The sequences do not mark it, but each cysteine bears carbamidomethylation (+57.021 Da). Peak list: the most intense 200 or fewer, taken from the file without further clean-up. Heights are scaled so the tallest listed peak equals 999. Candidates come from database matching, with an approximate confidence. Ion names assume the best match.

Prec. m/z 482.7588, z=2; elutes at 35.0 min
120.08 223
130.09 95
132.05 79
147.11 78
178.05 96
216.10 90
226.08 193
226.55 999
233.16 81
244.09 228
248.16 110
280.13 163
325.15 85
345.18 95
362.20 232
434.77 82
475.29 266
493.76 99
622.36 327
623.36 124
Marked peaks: y5 622.36, y4 475.29, y3 362.20, b2 244.09, Imm-F 120.08, b2-H2O 226.08, y5 13C 623.36, y2 248.16, y3-NH3 345.18, y1-NH3 130.09, a2 216.10, b3-H2O 325.15, y1 147.11
Sequences that fit: {"ENVFINTK": 0.99}
Modifications: none
Elemental formula: C43H69N11O14
Calculated mass: 963.5025 Da
Precursor neutral mass: 963.503 Da
Order not shown by the fragments: E1-N2

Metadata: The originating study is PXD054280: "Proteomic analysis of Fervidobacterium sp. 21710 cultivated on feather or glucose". The sample was digested using trypsin. The instrument used was Orbitrap Exploris 480.